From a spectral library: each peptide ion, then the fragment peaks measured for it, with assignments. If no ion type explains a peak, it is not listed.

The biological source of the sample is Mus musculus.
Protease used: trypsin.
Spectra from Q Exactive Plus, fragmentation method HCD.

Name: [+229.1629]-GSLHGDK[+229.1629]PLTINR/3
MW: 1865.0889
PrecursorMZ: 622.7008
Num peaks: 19
110.07 44 imm H
112.09 13 imm R-NH3
158.09 16 y1-NH3
175.12 76 y1
230.17 100 intact tag
272.13 13 y2-NH3
346.23 10 a2
374.22 23 b2
398.71 9 b6 2+
459.31 17 a3
487.31 30 b3
535.85 63 y7 2+
577.34 27 b7 2+
596.37 10 a4
616.70 10 precursor-H2O 3+
617.03 21 precursor-NH3 3+
624.37 16 b4
713.43 27 y6
796.41 33 b6
Chance of being right: 0.99

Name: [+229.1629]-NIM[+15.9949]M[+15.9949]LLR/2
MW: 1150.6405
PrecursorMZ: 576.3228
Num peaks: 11
158.09 15 y1-NH3
175.12 71 y1
230.17 34 intact tag
271.17 11 y2-NH3
316.22 19 a1
344.21 23 b1
429.30 40 a2
457.29 17 b2
540.33 9 b3-CH4SO
544.33 100 precursor-CH4SO 2+
687.37 9 b4-CH4SO
Chance of being right: 0.95

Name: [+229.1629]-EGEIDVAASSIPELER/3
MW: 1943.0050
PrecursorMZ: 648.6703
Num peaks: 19
102.05 6 imm E
175.12 36 y1
199.11 8 PE-CO internal
227.10 19 PE internal
229.12 9 ID internal
230.17 20 intact tag
322.17 9 y5 2+
340.18 7 IPE internal
417.24 12 y3
545.27 29 b3
626.31 8 y5-NH3
643.34 60 y5
658.36 11 b4
756.42 7 y6
773.38 100 b5
872.45 22 b6
930.48 13 y8
943.49 12 b7
1001.52 10 y9
Chance of being right: 0.99

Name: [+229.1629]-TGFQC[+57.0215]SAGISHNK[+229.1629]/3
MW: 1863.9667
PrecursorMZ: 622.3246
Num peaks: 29
101.07 7 imm Q
110.07 72 imm H
120.08 16 imm F
133.04 18 imm C(cam)
197.10 9 SH-CO internal
225.10 28 SH internal
230.17 87 intact tag
252.11 8 HN internal
314.19 41 y3 2+
331.22 8 b1
357.71 31 y4 2+
376.27 48 y1
388.24 17 b2
473.29 11 y2-NH3
490.32 100 y2
507.31 10 a3
535.31 46 b3
616.66 7 precursor-NH3 3+
627.37 31 y3
635.37 7 a4
663.36 38 b4
714.41 47 y4
823.39 13 b5
884.51 11 y6
892.41 7 b6-H2O
910.42 14 b6
981.46 13 b7
1038.48 48 b8
1151.56 9 b9
Chance of being right: 0.99